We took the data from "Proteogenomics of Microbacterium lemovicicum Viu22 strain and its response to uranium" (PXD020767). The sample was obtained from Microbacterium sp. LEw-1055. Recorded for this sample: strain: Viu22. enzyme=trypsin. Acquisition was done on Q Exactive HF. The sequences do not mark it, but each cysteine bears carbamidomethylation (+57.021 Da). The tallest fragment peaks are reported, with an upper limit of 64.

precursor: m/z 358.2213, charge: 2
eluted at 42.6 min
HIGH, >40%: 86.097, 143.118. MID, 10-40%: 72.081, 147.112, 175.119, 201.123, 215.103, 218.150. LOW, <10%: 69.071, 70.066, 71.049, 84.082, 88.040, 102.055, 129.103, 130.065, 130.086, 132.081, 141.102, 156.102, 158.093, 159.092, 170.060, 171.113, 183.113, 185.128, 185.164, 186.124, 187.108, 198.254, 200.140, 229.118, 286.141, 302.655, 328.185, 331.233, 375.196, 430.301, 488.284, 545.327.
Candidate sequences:
1. GLDVIAK (near certain)
PTMs: none | Bond coverage: 5 of 6 | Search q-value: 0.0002 | Observed mass: 714.428 Da | Order not fixed by the main ion series: G1-L2
Annotated peaks: 72.081 = imm(V), 84.082 = imm(K-NH3), 86.097 = imm(L/I), 88.040 = imm(D), 129.103 = y1-H2O, 130.086 = y1-NH3, 143.118 = a2, 147.112 = y1, 171.113 = b2, 185.128 = internal-IA, 187.108 = internal-DV-CO, 200.140 = y2-H2O, 201.123 = y2-NH3, 215.103 = internal-DV, 218.150 = y2, 229.118 = internal-LD, 286.141 = b3, 328.185 = internal-LDV, 331.233 = y3, 430.301 = y4, 545.327 = y5